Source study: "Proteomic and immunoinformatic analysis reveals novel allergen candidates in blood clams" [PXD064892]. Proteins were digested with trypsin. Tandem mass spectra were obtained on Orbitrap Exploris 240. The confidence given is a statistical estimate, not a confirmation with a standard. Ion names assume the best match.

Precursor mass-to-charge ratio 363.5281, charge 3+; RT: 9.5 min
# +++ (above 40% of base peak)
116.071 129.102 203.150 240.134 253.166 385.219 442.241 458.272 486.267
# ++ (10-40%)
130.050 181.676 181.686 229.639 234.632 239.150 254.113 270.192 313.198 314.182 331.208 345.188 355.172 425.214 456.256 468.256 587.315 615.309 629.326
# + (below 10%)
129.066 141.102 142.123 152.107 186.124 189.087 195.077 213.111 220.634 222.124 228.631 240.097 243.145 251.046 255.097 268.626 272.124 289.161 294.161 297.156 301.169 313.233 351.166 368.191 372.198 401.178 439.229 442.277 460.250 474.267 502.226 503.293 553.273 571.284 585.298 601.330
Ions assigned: 474.267 y4+; 270.192 b2+ +LR; 385.219 b3+ +D; 486.267 b4+ +T; 615.309 b5+ +E; 456.256 y4-H2O+; 228.631 y4-H2O++; 585.298 y5-H2O+; 253.166 b2-NH3+; 368.191 b3-NH3+; 468.256 b4-H2O+; 234.632 b4-H2O++; 458.272 a4+; 587.315 a5+; 502.226 int RDTE
What it could be:
* LRDTEDALR [0.95]
Modifications: none
Formula: C44H77N15O17
Precursor error: +0.3 ppm
Intensity explained: 33%
Bonds covered: 4 of 8
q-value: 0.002
Cleavage: one end was not made by the enzyme
Order not fixed by the main ion series: L1-R2, D6-R9